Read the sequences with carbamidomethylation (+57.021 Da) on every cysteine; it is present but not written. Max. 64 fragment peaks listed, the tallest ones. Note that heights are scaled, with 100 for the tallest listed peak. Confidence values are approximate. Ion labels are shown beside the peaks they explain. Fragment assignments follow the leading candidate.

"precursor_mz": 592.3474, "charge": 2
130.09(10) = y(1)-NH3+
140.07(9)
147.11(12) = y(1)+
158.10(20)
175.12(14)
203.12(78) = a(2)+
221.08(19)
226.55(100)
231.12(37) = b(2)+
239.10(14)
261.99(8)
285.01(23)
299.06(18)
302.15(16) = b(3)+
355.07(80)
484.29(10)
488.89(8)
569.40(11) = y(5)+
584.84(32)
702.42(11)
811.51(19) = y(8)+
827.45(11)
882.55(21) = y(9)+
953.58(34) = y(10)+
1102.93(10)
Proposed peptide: MVAAGANPILVK - high, 90%
Monoisotopic mass: 1182.6795 Da; Backbone bonds with an ion: 5 of 11; Species: Fervidobacterium gondwanense

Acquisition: Sample organism: Fervidobacterium gondwanense DSM 13020. The sample: strain: DSM 13020; genome: CP126501. Digestion: trypsin. Analysis was carried out on Orbitrap Exploris 480.